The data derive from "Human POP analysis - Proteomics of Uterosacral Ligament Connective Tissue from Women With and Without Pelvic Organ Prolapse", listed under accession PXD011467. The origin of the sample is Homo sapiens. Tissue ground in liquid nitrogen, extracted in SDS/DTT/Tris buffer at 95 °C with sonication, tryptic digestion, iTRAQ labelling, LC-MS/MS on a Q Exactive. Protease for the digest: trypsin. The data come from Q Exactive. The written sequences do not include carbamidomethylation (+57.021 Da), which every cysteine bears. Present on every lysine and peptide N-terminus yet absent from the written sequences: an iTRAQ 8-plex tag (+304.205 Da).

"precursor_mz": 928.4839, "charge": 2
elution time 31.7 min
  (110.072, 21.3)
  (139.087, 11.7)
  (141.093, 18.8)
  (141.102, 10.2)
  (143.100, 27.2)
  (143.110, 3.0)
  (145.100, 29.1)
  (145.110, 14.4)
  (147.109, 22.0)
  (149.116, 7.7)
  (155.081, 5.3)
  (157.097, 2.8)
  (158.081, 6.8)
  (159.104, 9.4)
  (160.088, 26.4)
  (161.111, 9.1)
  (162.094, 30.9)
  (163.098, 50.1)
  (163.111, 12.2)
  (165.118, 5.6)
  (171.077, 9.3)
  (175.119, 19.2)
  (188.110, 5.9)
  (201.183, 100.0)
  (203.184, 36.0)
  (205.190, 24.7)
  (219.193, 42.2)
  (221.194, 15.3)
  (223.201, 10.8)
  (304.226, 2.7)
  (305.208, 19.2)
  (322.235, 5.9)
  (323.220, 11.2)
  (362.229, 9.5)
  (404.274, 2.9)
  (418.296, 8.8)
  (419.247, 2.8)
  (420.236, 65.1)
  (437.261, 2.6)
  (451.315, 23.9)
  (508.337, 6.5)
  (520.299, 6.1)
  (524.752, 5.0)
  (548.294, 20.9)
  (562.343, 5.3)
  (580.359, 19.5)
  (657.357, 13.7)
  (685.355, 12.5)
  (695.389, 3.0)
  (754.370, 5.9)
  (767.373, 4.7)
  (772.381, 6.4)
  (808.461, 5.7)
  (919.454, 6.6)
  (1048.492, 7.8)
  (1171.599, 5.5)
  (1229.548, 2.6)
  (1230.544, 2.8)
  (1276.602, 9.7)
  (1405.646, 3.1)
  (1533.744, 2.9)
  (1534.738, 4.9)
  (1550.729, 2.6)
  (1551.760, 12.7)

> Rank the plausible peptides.
  DQHSFELDEK (99%)

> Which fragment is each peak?
Imm-H (110.07) | cleaved tag (305.21) | b1 (420.24) | y1 (451.32) | a2 (520.30) | b6²⁺ (524.75) | b2 (548.29) | y2-H2O (562.34) | y2 (580.36) | a3 (657.36) | b3 (685.36) | y3 (695.39) | b4-H2O (754.37) | b4 (772.38) | y4 (808.46) | b5 (919.45) | b6 (1048.49) | y7 (1171.60) | b8 (1276.60) | b9 (1405.65)

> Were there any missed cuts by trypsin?
None were missed.

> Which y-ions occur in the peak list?
y1, y2, y3, y4 and y7.

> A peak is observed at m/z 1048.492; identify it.
m/z 1048.492 corresponds to b6, i.e. the first 6 residues (DQHSFE), charge 1+.

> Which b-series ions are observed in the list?
b1, b2, b3, b4, b5, b6, b8 and b9.